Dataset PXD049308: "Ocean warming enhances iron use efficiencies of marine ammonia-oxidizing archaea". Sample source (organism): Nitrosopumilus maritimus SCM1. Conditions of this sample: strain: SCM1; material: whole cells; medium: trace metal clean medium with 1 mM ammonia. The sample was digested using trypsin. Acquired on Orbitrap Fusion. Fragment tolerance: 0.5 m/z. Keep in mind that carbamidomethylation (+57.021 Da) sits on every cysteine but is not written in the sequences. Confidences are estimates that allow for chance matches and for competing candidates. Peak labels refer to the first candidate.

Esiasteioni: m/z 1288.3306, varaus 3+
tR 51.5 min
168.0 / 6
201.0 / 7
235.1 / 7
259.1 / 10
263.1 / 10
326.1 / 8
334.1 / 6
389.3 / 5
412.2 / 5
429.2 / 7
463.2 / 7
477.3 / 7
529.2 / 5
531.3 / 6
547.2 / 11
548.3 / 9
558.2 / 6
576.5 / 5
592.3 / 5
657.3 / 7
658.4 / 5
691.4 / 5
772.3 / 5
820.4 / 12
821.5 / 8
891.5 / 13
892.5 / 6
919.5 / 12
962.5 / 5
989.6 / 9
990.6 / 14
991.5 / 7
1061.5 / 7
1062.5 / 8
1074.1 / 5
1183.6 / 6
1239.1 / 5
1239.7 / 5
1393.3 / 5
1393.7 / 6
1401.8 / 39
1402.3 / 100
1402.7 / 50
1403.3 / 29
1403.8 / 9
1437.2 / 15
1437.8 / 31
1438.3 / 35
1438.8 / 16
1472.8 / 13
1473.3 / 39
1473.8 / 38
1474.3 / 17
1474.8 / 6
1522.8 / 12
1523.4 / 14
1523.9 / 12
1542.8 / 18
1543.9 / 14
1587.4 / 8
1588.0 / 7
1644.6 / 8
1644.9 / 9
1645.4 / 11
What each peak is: 989.6: y(9); 1542.8: y(14); 1239.1: y(23) 2+; 1401.8: y(26) 2+ +PEV; 1437.2: y(27) 2+ +A; 1472.8: y(28) 2+ +A; 1644.6: y(31) 2+ +DEV; 263.1: b(2) +VY; 334.1: b(3) +A; 463.2: b(4) +E; 576.5: b(5) +L; 691.4: b(6) +D; 820.4: b(7) +E; 919.5: b(8) +V; 990.6: b(9) +A; 1061.5: b(10) +A; 531.3: b(10) 2+; 235.1: a(2); 891.5: a(8); 821.5: b(7) isotope; 991.5: b(9) isotope; 1543.9: y(14) isotope
Candidates, best first:
#1 VYAELDEVAAPEVIFASNTSTLPITEIANTTSRPDK: 90%
Calculated mass: 3861.9524 Da
Precursor error: +4.5 ppm
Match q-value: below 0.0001
Source protein: 3-hydroxybutyryl-CoA dehydrogenase (Nmar_1028, A9A3J2)
Protein's organism: Nitrosopumilus maritimus
Precursor neutral mass: 3861.970 Da
Residues the ladder does not order: V1-Y2, P11-V13, I14-L22, P23-I27, A28-K36